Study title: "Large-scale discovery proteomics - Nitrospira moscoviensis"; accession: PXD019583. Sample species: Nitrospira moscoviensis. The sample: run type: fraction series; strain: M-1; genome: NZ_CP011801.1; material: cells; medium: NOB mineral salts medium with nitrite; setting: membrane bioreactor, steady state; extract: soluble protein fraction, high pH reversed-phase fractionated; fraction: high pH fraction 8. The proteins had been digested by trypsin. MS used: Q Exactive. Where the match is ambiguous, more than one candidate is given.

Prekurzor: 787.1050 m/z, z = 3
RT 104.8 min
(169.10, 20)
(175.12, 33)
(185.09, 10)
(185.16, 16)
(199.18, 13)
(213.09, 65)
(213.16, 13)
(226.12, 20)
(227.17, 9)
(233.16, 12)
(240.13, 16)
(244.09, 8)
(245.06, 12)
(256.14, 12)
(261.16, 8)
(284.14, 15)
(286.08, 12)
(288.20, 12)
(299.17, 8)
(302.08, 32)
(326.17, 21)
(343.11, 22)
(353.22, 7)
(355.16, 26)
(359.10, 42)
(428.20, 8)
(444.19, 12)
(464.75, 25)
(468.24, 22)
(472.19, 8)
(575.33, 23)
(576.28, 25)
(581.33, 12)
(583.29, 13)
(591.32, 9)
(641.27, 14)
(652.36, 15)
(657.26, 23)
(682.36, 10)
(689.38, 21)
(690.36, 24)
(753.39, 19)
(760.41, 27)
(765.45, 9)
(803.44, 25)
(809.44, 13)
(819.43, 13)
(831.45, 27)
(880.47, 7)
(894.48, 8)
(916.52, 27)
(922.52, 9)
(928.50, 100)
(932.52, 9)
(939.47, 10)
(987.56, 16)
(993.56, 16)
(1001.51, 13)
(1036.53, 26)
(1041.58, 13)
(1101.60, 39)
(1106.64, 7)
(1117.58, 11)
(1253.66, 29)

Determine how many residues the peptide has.
Length: 22 residues.

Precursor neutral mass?
2358.293 Da, from (m/z − 1.00728) × 3.

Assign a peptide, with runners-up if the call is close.
VLEPQELLALPDLPAALMQAAR (confident, 99%)

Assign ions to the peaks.
y1	175.12
a2	185.16
b2	213.16
int. PAA	240.13
int. LPD	326.17
int. LPAA	353.22
int. EPQ	355.16
y9++	464.75
int. LEPQ	468.24
y5	576.28
int. PQELL	581.33
int. PQELLA	652.36
y6	689.38
y7	760.41
b7	809.44
y8	831.45
b8	922.52
y9	928.50
b9	993.56
y10	1041.58
b10	1106.64
y12	1253.66

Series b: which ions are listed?
b2, b7, b8, b9 and b10.